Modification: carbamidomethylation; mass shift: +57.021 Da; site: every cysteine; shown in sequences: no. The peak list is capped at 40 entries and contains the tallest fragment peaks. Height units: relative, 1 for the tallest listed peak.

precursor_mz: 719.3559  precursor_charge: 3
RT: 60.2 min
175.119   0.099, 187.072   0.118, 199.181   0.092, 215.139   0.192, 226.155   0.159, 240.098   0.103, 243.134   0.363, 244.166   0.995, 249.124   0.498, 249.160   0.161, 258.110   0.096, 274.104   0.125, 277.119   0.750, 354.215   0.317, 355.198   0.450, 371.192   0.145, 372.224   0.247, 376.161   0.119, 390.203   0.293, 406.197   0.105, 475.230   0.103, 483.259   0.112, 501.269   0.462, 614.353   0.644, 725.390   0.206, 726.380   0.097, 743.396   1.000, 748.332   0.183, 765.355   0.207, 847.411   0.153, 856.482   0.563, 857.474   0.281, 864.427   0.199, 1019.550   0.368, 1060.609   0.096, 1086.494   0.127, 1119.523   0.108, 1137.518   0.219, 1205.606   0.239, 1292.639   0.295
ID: FELFGGNVSGEYLELEQPK - very strong
Molecular formula: C99H146N22O32
Monoisotopic mass: 2155.0474 Da
Bonds covered: 12 of 18
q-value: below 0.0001
Protein match: Uncharacterized protein (FUG_LOCUS187951, A0A4U9EXN3)
Position in protein: 236-254
Taxon: Gibberella zeae
Neutral mass: 2155.046 Da
Stretches of unproven order: F1-E2, F4-N7, G10-E11, P18-K19
Annotated peaks: 187.07 = internal GE, 215.14 = internal EL-28, 226.16 = y2-18, 240.10 = internal EQ-18, 243.13 = internal EL, 244.17 = y2, 249.12 = a2, 258.11 = internal EQ, 274.10 = internal SGE, 277.12 = b2, 354.22 = y3-18, 355.20 = y3-17, 371.19 = internal LEQ, 372.22 = y3, 376.16 = internal FGGN, 390.20 = b3, 406.20 = internal EYL, 483.26 = y4-18, 501.27 = y4, 614.35 = y5, 725.39 = y6-18, 743.40 = y6, 748.33 = b7-17, 765.36 = b7, 856.48 = y7, 864.43 = b8, 1019.55 = y8, 1119.52 = b11-18, 1137.52 = b11, 1205.61 = y10, 1292.64 = y11

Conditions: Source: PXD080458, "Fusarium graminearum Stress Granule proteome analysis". Organism of origin: Fusarium graminearum. Proteins were digested with trypsin. These spectra were measured on Q Exactive.